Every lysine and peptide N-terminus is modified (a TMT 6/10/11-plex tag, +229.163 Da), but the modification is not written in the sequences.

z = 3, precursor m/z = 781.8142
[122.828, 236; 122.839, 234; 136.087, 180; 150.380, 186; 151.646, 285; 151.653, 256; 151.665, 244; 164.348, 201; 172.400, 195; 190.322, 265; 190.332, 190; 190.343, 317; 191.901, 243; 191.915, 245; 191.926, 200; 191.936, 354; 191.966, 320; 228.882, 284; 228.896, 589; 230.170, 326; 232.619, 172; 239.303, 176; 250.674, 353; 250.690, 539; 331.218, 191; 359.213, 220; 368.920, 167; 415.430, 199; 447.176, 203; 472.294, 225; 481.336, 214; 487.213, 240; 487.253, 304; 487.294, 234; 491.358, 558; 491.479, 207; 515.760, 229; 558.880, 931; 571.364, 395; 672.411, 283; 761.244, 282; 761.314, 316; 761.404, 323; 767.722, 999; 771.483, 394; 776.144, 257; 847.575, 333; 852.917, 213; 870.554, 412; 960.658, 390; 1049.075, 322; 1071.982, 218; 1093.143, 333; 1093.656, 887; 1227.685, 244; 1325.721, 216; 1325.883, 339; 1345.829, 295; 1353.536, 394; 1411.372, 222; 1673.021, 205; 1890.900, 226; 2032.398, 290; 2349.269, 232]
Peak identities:
ion	m/z
tag ion	230.17
a1	331.22
b1	359.21
b2	472.29
y7++	558.88
b3	571.36
b4	672.41
b5	771.48
precursor-NH3+++	776.14
y4	847.58
b6	870.55
y5	960.66
b9	1227.69
y9	1345.83
First choice: ELVTVVQNDGVLGGKK
P(correct): 99%
Modified residues: only the fixed ones
Calculated mass: 2342.4142 Da
Error: +2.8 ppm
Explained intensity: 25%
Backbone bonds with an ion: 10 of 15
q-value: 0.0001
Order not shown by the fragments: N8-D9, G10-V11, G13-K16

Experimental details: Sample species: Lacticaseibacillus rhamnosus. Sample conditions: strain: BS-Pro-8 (KCTC 15876BP); material: bacterial vesicles (extracellular vesicles and cell-derived vesicles, pooled); method: TMT 6-plex, nano-LC C18, Orbitrap Exploris 480; tmt channels: extracellular vesicles and cell-derived vesicles. Protease for the digest: trypsin. Fragmented using HCD.